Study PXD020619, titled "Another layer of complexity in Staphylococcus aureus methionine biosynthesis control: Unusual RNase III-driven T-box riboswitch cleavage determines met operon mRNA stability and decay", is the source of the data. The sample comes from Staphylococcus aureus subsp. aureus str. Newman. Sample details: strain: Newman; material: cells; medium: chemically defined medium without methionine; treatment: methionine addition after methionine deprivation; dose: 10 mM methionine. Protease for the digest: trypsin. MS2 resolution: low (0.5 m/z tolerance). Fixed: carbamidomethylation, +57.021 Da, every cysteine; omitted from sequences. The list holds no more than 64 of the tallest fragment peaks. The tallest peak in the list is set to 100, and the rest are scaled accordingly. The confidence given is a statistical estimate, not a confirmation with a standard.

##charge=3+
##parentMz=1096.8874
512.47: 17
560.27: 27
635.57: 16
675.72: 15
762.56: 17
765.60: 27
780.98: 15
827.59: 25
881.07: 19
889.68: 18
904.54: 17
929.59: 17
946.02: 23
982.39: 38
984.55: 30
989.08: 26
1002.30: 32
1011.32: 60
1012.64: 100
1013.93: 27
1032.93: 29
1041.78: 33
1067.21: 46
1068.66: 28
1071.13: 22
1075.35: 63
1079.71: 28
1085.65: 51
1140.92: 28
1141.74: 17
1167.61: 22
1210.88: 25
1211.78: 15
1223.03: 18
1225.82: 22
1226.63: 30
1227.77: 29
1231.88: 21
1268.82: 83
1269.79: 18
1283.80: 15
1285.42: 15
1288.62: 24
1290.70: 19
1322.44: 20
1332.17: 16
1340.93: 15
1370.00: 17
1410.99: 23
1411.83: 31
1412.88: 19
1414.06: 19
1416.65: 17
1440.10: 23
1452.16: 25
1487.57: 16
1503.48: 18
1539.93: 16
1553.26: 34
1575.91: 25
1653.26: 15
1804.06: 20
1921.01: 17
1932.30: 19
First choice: GLIVFHTSTEPSVNYDLFGAQGQNSNTLLR[Label:13C(6)15N(4)] (confidence 0.99)
Modifications: a heavy SILAC label on R30
Theoretical neutral mass: 3287.6450 Da
Precursor mass error: -1.4 ppm
Bond coverage: 15 of 29
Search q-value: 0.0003
Source protein: Enterotoxin type A (sea, A0A0H3KHN8)
Location: 206-235
Protein's organism: Staphylococcus aureus
Neutral mass: 3287.640 Da
Peak annotations: 1012.64 [y9] | 1268.82 [y12] | 1075.35 [b20++] | 1011.32 [b18++] | 1085.65 [b10] | 1553.26 [b29++] | 827.59 [y7] | 1288.62 [b24++] | 1440.10 [b27++] | 1231.88 [b23++] | 881.07 [b16++] | 1503.48 [y27++] | 1921.01 [y17] | 512.47 [y4] | 635.57 [b12++] | 1487.57 [b28-H2O++] | 1332.17 [b25++] | 1211.78 [y11]